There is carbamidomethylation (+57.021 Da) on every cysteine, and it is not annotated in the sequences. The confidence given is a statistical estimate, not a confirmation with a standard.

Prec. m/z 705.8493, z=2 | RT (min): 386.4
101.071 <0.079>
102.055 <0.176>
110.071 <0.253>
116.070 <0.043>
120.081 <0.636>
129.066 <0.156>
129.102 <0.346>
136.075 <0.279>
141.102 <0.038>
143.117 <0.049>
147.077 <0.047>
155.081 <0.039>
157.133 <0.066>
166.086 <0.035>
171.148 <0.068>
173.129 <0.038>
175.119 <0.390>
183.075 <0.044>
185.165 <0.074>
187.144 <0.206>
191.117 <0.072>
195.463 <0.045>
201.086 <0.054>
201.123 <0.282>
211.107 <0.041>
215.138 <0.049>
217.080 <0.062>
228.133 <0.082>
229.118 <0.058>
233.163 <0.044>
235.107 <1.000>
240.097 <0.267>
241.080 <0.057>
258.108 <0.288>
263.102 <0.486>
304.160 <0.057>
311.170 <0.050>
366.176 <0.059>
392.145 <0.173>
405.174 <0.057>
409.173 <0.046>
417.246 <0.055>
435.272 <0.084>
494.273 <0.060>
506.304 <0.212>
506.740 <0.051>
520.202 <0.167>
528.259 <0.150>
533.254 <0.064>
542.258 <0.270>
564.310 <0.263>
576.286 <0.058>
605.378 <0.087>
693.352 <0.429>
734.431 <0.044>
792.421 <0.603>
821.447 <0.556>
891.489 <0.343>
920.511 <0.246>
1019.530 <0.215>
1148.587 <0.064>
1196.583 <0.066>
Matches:
1. DFEQVVEFIER - 0.99
Modifications: none | Molecular formula: C64H95N15O21 | Monoisotopic mass: 1409.6827 Da | Bonds covered: 9 of 10 | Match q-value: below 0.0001 | Order taken from the database: D1-F2
Marked peaks:
a2	235.107
immonium F	120.081
y6	792.421
b2	263.102
y5	693.352
y1	175.119
y7	891.489
int EQ	258.108
int EQ-H2O	240.097
y4	564.310
immonium E	102.055
b3	392.145
b4	520.202
int QV	228.133
immonium Q	101.071
y9	1148.587
int FEQ	405.174
y2	304.160
y3	417.246
Looks chimeric with: DLHKPYEEALVSEVAFLR, charge 3, m/z 706.04; its peaks: b2 229.118, b3 366.176, y3 435.272, b4 494.273, y4 506.304, y5 605.378, y7 821.447, y8 920.511, b10 1196.583

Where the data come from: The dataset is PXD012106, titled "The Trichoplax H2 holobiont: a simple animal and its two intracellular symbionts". Sample: Trichoplax sp. H2. The sample: material: whole animals. The digest was prepared with trypsin. Acquired on Q Exactive with HCD.